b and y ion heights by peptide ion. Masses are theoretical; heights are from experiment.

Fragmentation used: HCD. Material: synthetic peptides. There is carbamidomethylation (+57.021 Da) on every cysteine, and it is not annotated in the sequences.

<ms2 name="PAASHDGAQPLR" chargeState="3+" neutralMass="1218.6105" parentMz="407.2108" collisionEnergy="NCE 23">
<productMz>169.097 175.119 193.132 232.616 290.130 318.640 354.159 385.256 418.188 447.233 464.225 490.749 513.314 523.257 526.268 561.786 641.373 707.311 756.400</productMz>
<RelativeIntensity>129 203 61 190 244 196 201 826 265 283 108 226 205 108 648 999 228 131 154</RelativeIntensity>
<ion>"b2" "y1" "y3²⁺" "b5²⁺" "b6²⁺" "b7²⁺" "b8²⁺" "y3" "b9²⁺" "y8²⁺" "b5" "y9²⁺" "y4" "b11²⁺" "y10²⁺" "y11²⁺" "y6" "b8" "y7"</ion>
</ms2>

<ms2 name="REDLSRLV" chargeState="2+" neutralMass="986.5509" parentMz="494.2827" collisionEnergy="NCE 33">
<productMz>118.086 231.170 286.151 301.151 379.201 387.271 401.178 435.743 474.303 514.262 587.388 601.294 702.414 831.457</productMz>
<RelativeIntensity>229 189 129 28 960 30 990 188 98 392 999 234 309 330</RelativeIntensity>
<ion>"y1" "y2" "b2" "b5²⁺" "b6²⁺" "y3" "b3" "b7²⁺" "y4" "b4" "y5" "b5" "y6" "y7"</ion>
</ms2>

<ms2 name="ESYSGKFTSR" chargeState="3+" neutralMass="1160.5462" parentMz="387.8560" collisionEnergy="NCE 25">
<productMz>175.119 182.103 217.082 255.637 262.151 319.685 348.195 363.199 391.711 473.243 510.267 516.759 638.362 695.383 782.416</productMz>
<RelativeIntensity>27 7 10 15 79 81 275 213 999 290 370 102 16 37 35</RelativeIntensity>
<ion>"y1" "y3²⁺" "b2" "y4²⁺" "y2" "y5²⁺" "y6²⁺" "y3" "y7²⁺" "y8²⁺" "y4" "y9²⁺" "y5" "y6" "y7"</ion>
</ms2>

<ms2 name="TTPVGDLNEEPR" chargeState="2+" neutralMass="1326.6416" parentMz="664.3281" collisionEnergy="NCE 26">
<productMz>203.103 272.172 300.155 399.224 401.214 514.754 530.257 563.280 613.804 644.300 757.384 872.411 929.432 1028.501 1125.553</productMz>
<RelativeIntensity>64 64 4 9 12 10 12 999 26 35 30 26 131 30 101</RelativeIntensity>
<ion>"b2" "y2" "b3" "b4" "y3" "y9²⁺" "y4" "y10²⁺" "y11²⁺" "y5" "y6" "y7" "y8" "y9" "y10"</ion>
</ms2>